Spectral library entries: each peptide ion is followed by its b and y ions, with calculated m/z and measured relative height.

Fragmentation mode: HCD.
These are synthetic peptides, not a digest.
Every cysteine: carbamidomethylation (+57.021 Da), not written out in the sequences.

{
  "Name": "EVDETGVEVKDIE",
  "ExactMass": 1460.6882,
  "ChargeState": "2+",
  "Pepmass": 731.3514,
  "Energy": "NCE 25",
  "moz": [148.060, 229.118, 261.145, 344.145, 376.171, 473.188, 495.261, 504.266, 543.769, 559.782, 574.235, 601.283, 603.335, 617.296, 631.257, 657.825, 666.830, 730.325, 732.377, 831.446, 859.368, 888.467, 958.436, 989.515, 1086.531, 1118.558, 1201.558, 1233.584, 1314.642, 1332.653],
  "h": [85, 76, 28, 26, 7, 31, 8, 100, 2, 2, 27, 49, 52, 5, 23, 14, 3, 27, 95, 23, 14, 97, 12, 62, 11, 17, 48, 61, 20, 1],
  "label": ["y(1)", "b(2)", "y(2)", "b(3)", "y(3)", "b(4)", "y(9)^2", "y(4)", "b(10)^2", "y(10)^2", "b(5)", "b(11)^2", "y(5)", "y(11)^2", "b(6)", "b(12)^2", "y(12)^2", "b(7)", "y(6)", "y(7)", "b(8)", "y(8)", "b(9)", "y(9)", "b(10)", "y(10)", "b(11)", "y(11)", "b(12)", "y(12)"]
}

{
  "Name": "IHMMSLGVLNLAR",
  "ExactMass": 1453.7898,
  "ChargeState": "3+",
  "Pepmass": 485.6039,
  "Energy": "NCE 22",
  "moz": [175.119, 246.156, 293.687, 343.221, 359.240, 385.688, 435.222, 473.283, 491.764, 586.367, 600.263, 713.347, 742.457, 770.369, 869.437, 982.521],
  "h": [5, 14, 36, 5, 21, 10, 13, 100, 9, 94, 15, 7, 17, 84, 62, 3],
  "label": ["y(1)", "y(2)", "y(5)^2", "y(6)^2", "y(3)", "b(7)^2", "b(8)^2", "y(4)", "b(9)^2", "y(5)", "b(5)", "b(6)", "y(7)", "b(7)", "b(8)", "b(9)"]
}

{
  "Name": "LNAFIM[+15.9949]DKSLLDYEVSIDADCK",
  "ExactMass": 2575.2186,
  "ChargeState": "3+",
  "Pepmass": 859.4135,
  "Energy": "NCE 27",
  "moz": [147.113, 228.134, 299.171, 307.143, 446.240, 493.208, 608.234, 689.358, 706.359, 721.319, 808.351, 907.419, 1009.458, 1149.597, 1199.525, 1232.075],
  "h": [21, 28, 29, 21, 15, 24, 33, 28, 21, 22, 100, 62, 19, 18, 28, 15],
  "label": ["y(1)", "b(2)", "b(3)", "y(2)", "b(4)", "y(4)", "y(5)", "b(12)^2", "b(6)", "y(6)", "y(7)", "y(8)", "y(17)^2", "b(10)", "y(10)", "y(21)^2"]
}

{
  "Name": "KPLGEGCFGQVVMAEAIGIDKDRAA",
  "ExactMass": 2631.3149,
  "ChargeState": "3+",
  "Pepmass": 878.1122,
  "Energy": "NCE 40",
  "moz": [161.092, 226.155, 317.193, 338.175, 339.239, 423.227, 432.220, 445.215, 473.726, 479.769, 525.303, 537.755, 560.315, 587.290, 675.342, 742.355, 788.426, 845.448, 889.424, 946.445, 958.532, 1029.569, 1074.504, 1158.611, 1173.572, 1229.648, 1272.641, 1360.689],
  "h": [3, 12, 69, 5, 11, 13, 17, 6, 7, 4, 9, 14, 100, 23, 34, 33, 11, 87, 19, 34, 37, 30, 56, 22, 26, 19, 9, 18],
  "label": ["y(2)", "b(2)", "y(3)", "y(6)^2", "b(3)", "y(8)^2", "y(4)", "b(8)^2", "b(9)^2", "y(9)^2", "b(5)", "b(10)^2", "y(5)", "b(11)^2", "y(6)", "b(7)", "y(7)", "y(8)", "b(8)", "b(9)", "y(9)", "y(10)", "b(10)", "y(11)", "b(11)", "y(12)", "b(12)", "y(13)"]
}

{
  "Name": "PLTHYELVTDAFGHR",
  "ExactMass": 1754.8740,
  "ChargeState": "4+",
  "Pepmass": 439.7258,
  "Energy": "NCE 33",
  "moz": [156.593, 175.119, 185.103, 211.144, 225.129, 258.638, 294.156, 306.661, 312.178, 351.670, 369.199, 371.182, 402.193, 427.724, 449.251, 451.728, 477.258, 508.270, 516.268, 527.782, 585.295, 587.305, 612.314, 702.332, 741.357, 803.379, 854.441, 902.448, 953.509, 1169.584],
  "h": [7, 27, 8, 7, 3, 18, 8, 3, 12, 3, 100, 33, 10, 38, 15, 3, 7, 3, 50, 4, 8, 23, 5, 18, 23, 25, 34, 4, 10, 3],
  "label": ["y(2)^2", "y(1)", "y(3)^2", "b(2)", "b(4)^2", "y(4)^2", "y(5)^2", "b(5)^2", "y(2)", "y(6)^2", "y(3)", "b(6)^2", "y(7)^2", "b(7)^2", "b(4)", "y(8)^2", "b(8)^2", "y(9)^2", "y(4)", "b(9)^2", "b(10)^2", "y(5)", "b(5)", "y(6)", "b(6)", "y(7)", "b(7)", "y(8)", "b(8)", "b(10)"]
}

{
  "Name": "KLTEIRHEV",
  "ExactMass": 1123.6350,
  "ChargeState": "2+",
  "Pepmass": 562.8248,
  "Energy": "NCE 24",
  "moz": [242.186, 439.764, 442.235, 472.277, 498.777, 504.285, 653.373, 782.416, 883.463, 996.547],
  "h": [15, 7, 12, 7, 19, 41, 10, 9, 100, 45],
  "label": ["b(2)", "b(7)^2", "y(7)^2", "b(4)", "y(8)^2", "b(8)^2", "y(5)", "y(6)", "y(7)", "y(8)"]
}

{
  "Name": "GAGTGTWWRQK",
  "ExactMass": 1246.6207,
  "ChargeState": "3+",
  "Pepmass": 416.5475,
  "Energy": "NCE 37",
  "moz": [129.066, 147.113, 275.171, 402.219, 431.272, 452.743, 617.352, 803.431, 904.479, 961.500],
  "h": [44, 26, 3, 13, 33, 6, 100, 60, 13, 28],
  "label": ["b(2)", "y(1)", "y(2)", "y(5)^2", "y(3)", "y(6)^2", "y(4)", "y(5)", "y(6)", "y(7)"]
}

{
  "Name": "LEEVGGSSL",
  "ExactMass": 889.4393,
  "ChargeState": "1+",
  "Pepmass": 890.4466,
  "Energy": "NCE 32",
  "moz": [132.102, 219.134, 243.134, 306.166, 363.187, 372.177, 420.209, 471.245, 519.277, 528.266, 585.288, 648.320, 672.320, 759.352, 777.362],
  "h": [1, 15, 82, 5, 2, 100, 12, 11, 17, 4, 4, 3, 4, 2, 1],
  "label": ["y(1)", "y(2)", "b(2)", "y(3)", "y(4)", "b(3)", "y(5)", "b(4)", "y(6)", "b(5)", "b(6)", "y(7)", "b(7)", "b(8)", "y(8)"]
}

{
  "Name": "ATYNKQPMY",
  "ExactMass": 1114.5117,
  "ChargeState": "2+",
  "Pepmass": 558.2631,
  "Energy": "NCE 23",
  "moz": [173.092, 182.081, 313.122, 336.155, 353.680, 402.206, 410.174, 450.198, 467.726, 472.221, 522.745, 538.233, 578.293, 666.328, 706.352, 780.371, 803.405, 934.445, 943.434],
  "h": [40, 77, 12, 6, 11, 77, 78, 6, 21, 66, 13, 14, 20, 29, 100, 61, 9, 53, 70],
  "label": ["b(2)", "y(1)", "y(2)", "b(3)", "b(6)^2", "b(7)^2", "y(3)", "b(4)", "b(8)^2", "y(7)^2", "y(8)^2", "y(4)", "b(5)", "y(5)", "b(6)", "y(6)", "b(7)", "b(8)", "y(7)"]
}